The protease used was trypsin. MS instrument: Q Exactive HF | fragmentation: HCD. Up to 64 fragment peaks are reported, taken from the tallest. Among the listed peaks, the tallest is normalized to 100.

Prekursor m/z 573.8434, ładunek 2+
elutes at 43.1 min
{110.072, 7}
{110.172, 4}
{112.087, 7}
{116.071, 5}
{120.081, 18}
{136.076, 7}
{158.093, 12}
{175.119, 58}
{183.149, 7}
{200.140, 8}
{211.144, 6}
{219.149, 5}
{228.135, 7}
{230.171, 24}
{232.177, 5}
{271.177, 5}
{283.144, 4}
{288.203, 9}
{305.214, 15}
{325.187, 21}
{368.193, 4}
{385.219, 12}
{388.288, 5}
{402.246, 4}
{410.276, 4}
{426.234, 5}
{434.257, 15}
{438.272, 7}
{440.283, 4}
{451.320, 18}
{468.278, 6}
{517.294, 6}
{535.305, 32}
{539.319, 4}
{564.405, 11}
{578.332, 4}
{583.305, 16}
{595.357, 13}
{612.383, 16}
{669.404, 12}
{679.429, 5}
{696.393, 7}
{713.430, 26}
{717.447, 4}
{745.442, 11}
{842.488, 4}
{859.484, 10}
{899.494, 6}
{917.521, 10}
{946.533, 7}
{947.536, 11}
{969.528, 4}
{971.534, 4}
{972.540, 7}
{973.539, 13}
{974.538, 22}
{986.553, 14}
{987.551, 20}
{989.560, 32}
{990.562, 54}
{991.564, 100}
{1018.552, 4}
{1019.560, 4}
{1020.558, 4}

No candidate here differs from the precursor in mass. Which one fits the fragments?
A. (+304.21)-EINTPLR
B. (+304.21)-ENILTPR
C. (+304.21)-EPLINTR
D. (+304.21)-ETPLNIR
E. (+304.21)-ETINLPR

Option D. Matched b and y ions: 5 for A, 3 for B, 3 for C, 9 for D and 5 for E.

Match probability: 98%
Interpreted peaks: 175.119 -> y1, 535.305 -> b2, 713.430 -> y6, 325.187 -> int PLN, 612.383 -> y5, 305.214 -> whole tag, 434.257 -> b1, 595.357 -> y5-NH3, 158.093 -> y1-NH3, 385.219 -> y3-NH3, 745.442 -> b4, 859.484 -> b5, 288.203 -> y2, 438.272 -> int PLNI, 112.087 -> R-NH3 immonium, 517.294 -> b2-H2O, 271.177 -> y2-NH3, 426.234 -> int TPLN, 717.447 -> a4, 402.246 -> y3